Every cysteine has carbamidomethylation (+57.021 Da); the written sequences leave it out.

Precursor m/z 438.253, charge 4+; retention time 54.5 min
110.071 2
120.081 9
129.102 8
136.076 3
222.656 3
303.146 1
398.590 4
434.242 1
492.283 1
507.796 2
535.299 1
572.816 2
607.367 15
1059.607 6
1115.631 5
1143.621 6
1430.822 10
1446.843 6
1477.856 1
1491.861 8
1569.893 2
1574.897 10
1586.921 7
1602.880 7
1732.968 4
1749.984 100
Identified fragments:
607.367 y4
1430.822 y12
1586.921 y13
507.796 b9^2
1143.621 b10
1059.607 y8-NH3
1569.893 y13-NH3
303.146 b2-NH3
1115.631 a10
1749.984 precursor
136.076 immonium Y
Best hit: YRPGTVALREIRRY
Estimated probability: 90%
Molecular formula: C78H128N26O20
Intensity explained: 71%
Bond coverage: 4 of 13
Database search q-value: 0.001
Measured neutral mass: 1748.983 Da
Order not fixed by the main ion series: P3-R9, I11-Y14

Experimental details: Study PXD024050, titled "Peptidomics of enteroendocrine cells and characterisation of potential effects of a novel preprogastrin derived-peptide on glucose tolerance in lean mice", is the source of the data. organism=Mus musculus. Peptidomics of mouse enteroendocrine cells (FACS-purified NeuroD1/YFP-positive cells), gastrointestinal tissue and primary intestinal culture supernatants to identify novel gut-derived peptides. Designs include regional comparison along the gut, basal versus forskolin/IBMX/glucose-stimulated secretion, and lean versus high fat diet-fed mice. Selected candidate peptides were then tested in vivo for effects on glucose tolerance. These are peptides measured without any protease digest. Analysis was carried out on Q Exactive.